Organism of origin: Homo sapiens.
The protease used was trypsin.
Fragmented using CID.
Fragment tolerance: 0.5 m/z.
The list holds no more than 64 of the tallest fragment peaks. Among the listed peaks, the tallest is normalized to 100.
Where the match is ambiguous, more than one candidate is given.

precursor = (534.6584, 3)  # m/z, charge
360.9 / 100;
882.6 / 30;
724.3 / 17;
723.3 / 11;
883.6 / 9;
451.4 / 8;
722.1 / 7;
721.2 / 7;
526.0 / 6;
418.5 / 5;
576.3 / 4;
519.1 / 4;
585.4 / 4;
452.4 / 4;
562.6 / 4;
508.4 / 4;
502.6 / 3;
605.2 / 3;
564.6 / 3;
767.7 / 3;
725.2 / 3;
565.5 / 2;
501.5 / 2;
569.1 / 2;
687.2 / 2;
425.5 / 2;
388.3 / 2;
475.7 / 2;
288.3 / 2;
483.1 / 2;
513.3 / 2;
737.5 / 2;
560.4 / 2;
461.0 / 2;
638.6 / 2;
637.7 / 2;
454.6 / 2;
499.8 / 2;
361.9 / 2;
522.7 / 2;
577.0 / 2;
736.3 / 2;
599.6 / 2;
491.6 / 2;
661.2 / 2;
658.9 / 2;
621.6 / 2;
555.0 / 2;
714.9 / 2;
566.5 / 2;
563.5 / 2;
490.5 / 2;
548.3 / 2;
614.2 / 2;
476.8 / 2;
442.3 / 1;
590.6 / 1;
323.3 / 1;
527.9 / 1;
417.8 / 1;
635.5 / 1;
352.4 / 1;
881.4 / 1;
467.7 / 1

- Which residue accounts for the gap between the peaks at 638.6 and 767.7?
  Taking the difference yields 129.1, in agreement with glutamate (E), residue mass 129.0.

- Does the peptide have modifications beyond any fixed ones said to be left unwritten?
  Yes, record a TMTpro tag on the N-terminus and a TMTpro tag on K8.

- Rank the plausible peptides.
  [+304.2071]-GLYEDIRK[+304.2071]
Reliability: fairly confident

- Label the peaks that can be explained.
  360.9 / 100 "y(3)++";
882.6 / 30 "b(5)";
724.3 / 17 "none";
723.3 / 11 "none";
883.6 / 9 "b(5) isotope";
451.4 / 8 "y(1)";
722.1 / 7 "none";
721.2 / 7 "none";
526.0 / 6 "none";
418.5 / 5 "y(4)++";
576.3 / 4 "none";
519.1 / 4 "none";
585.4 / 4 "none";
452.4 / 4 "none";
562.6 / 4 "none";
508.4 / 4 "none";
502.6 / 3 "none";
605.2 / 3 "none";
564.6 / 3 "y(6)++";
767.7 / 3 "b(4)";
725.2 / 3 "none";
565.5 / 2 "none";
501.5 / 2 "none";
569.1 / 2 "none";
687.2 / 2 "none";
425.5 / 2 "none";
388.3 / 2 "none";
475.7 / 2 "none";
288.3 / 2 "none";
483.1 / 2 "y(5)++";
513.3 / 2 "none";
737.5 / 2 "none";
560.4 / 2 "none";
461.0 / 2 "none";
638.6 / 2 "b(3)";
637.7 / 2 "none";
454.6 / 2 "none";
499.8 / 2 "none";
361.9 / 2 "none";
522.7 / 2 "none";
577.0 / 2 "none";
736.3 / 2 "none";
599.6 / 2 "none";
491.6 / 2 "none";
661.2 / 2 "none";
658.9 / 2 "none";
621.6 / 2 "none";
555.0 / 2 "none";
714.9 / 2 "none";
566.5 / 2 "none";
563.5 / 2 "none";
490.5 / 2 "none";
548.3 / 2 "none";
614.2 / 2 "none";
476.8 / 2 "none";
442.3 / 1 "none";
590.6 / 1 "none";
323.3 / 1 "none";
527.9 / 1 "none";
417.8 / 1 "none";
635.5 / 1 "none";
352.4 / 1 "none";
881.4 / 1 "none";
467.7 / 1 "none"

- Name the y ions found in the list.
  y1, y3, y4, y5 and y6.